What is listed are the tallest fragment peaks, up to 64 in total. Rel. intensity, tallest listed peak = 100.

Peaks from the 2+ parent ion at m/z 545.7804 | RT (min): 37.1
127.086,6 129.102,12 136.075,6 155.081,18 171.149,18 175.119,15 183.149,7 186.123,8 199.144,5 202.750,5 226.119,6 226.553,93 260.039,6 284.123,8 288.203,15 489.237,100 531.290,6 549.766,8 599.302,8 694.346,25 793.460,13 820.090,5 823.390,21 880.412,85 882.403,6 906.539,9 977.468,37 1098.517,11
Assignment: IPGEYNELR
Confidence: very high
Lower-ranked matches: none
PTMs: none | Error: +0.7 ppm | Explained intensity: 62% | From protein: L-glutamate gamma-semialdehyde dehydrogenase (SAMN02745226_00308, A0A1M7RXH5) | Residues: 168-176 | Order not fixed by the main ion series: N6-E7
Identified fragments:
- y8++, 489.237
- y7+, 880.412
- y8+, 977.468
- y5+, 694.346
- y6+, 823.390
- int PG, 155.081
- y2+, 288.203
- y1+, 175.119
- int PGE, 284.123
- a2+, 183.149
- y4+, 531.290
- int PG-CO, 127.086
- imm. Y, 136.075

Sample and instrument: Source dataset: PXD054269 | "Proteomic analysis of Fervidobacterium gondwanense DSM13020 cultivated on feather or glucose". The sample derives from Fervidobacterium gondwanense DSM 13020. Sample conditions: strain: DSM 13020; genome: CP126501. Proteolysis: trypsin. Data acquired on Orbitrap Exploris 480.